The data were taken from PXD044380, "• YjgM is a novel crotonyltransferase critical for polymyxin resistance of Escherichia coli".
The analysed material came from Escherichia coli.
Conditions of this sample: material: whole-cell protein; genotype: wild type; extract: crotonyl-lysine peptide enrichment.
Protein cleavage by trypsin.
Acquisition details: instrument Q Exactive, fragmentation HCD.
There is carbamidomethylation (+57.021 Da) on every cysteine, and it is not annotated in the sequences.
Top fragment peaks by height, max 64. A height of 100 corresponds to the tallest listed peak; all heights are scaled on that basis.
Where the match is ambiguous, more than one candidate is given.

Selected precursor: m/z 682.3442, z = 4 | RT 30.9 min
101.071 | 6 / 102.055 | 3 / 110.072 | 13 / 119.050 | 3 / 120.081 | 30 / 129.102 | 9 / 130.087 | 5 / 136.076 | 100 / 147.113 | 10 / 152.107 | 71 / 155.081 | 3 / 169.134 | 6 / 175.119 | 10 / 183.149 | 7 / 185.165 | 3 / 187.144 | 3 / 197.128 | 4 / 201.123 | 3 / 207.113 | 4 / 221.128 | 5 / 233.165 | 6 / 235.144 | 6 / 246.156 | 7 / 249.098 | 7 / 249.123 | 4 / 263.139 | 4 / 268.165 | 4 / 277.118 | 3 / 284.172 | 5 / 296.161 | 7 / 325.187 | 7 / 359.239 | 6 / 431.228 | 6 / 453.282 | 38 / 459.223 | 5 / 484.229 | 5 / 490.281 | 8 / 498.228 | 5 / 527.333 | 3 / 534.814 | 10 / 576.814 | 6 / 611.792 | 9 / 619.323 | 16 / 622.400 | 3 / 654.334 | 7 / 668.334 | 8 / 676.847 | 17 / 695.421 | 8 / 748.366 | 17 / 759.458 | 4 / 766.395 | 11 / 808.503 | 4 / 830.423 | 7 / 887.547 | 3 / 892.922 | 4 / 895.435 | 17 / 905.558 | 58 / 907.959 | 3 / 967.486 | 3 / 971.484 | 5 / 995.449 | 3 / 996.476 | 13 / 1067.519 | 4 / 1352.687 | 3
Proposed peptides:
* VYYHHTGHIGGIK[+68.0262]QATFEEMIAR, probability 0.99
Mods: crotonylation on K13
Calculated monoisotopic mass: 2725.3435 Da
Mass error: +1.5 ppm
Intensity explained: 48%
Cleavages seen: 14 of 22
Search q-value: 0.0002
From protein: Large ribosomal subunit protein uL13 (rplM, P0AA12)
Organism: Escherichia coli
Observed mass: 2725.348 Da
Marked peaks:
mz,ion
136.076,Imm-Y
120.081,Imm-F
895.435,y(7)
748.366,y(6)
619.323,y(5)
110.072,Imm-H
996.476,y(8)
766.395,b(13)++
175.119,y(1)
611.792,b(11)++
668.334,b(12)++
490.281,y(4)
246.156,y(2)
830.423,b(14)++
325.187,int(K[+68.0262]Q)
359.239,y(3)
235.144,a(2)
101.071,Imm-Q
221.128,int(TF-CO)
498.228,b(8)++
249.123,int(TF)
1067.519,y(9)
263.139,b(2)
907.959,b(16)-NH3++
995.449,b(8)
277.118,int(FE)
102.055,Imm-E